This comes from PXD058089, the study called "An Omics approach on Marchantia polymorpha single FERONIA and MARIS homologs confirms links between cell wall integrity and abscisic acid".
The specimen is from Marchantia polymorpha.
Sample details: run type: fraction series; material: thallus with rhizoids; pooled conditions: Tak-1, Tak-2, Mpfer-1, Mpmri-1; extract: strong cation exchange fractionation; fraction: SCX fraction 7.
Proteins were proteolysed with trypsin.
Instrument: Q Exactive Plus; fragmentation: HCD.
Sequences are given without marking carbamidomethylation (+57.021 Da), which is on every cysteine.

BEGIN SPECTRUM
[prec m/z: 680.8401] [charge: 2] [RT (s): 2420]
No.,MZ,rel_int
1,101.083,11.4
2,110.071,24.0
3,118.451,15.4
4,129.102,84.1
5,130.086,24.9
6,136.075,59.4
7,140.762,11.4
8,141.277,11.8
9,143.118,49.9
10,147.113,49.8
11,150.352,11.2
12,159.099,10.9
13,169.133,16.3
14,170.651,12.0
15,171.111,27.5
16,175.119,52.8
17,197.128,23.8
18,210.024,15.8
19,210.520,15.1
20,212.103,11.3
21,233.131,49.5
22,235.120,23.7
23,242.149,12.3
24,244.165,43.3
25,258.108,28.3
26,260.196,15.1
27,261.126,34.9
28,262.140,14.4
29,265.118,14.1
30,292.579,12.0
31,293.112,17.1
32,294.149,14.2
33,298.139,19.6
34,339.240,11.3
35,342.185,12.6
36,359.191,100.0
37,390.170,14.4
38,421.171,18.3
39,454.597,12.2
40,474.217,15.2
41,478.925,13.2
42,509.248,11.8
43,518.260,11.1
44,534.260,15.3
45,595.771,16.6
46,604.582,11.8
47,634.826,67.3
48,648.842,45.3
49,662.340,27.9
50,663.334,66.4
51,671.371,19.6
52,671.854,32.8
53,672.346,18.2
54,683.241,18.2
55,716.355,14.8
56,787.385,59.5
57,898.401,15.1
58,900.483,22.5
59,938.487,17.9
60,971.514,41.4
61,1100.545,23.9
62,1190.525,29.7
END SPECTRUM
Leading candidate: M(+15.99)LEAIANKDPDK (confident)
Chemical formula: C57H97N15O21S
Share of listed intensity explained: 39%
Bond coverage: 9 of 11
Protein match: PPIase cyclophilin-type domain-containing protein (AXG93_2884s1190, A0A176WNB5)
Location: 227-238
Species: Marchantia polymorpha
Precursor neutral mass: 1359.666 Da
Order not fixed by the main ion series: M1-L2, N7-K8
Annotation:
359.191 y3
129.102 y1-H2O
787.385 y7
147.113 y1
233.131 a2
648.842 precursor-CH4SO++
971.514 y9
261.126 b2
130.086 y1-NH3
1100.545 y10
197.128 b2-CH4SO
900.483 y8
938.487 b9-CH4SO
474.217 y4
716.355 y6
262.140 y2
390.170 b3